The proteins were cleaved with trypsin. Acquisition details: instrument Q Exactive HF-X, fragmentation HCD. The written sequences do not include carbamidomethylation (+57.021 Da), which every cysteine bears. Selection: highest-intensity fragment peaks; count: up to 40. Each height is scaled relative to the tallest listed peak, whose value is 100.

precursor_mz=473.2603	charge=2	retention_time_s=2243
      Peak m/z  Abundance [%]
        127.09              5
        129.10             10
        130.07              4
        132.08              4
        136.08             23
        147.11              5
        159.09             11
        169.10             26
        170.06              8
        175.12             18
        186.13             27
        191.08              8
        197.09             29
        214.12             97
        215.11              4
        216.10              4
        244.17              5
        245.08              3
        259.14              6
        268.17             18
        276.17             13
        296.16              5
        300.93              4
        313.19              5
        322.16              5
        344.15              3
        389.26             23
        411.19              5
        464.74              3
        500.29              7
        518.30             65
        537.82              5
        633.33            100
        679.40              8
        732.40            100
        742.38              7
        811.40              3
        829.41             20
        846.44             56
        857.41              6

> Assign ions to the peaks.
y1 +R = 175.12 | y2 +T = 276.17 | y3 +L = 389.26 | y4 +E = 518.30 | y5 +D = 633.33 | y6 +V = 732.40 | y7 +N = 846.44 | b2 +VN = 214.12 | b3 +V = 313.19 | y2-17 = 259.14 | y4-18 = 500.29 | y7-17 = 829.41 | b2-17 = 197.09 | b3-17 = 296.16 | b4-17 = 411.19 | a2 = 186.13 | prec-17^2 = 464.74 | VD internal = 215.11 | DE internal = 245.08 | VDE internal = 344.15

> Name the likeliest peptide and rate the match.
1. VNVDELTR	confident

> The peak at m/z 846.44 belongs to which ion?
The peak at m/z 846.44 is the ion y7, which here means the last 7 residues (NVDELTR), charge 1+.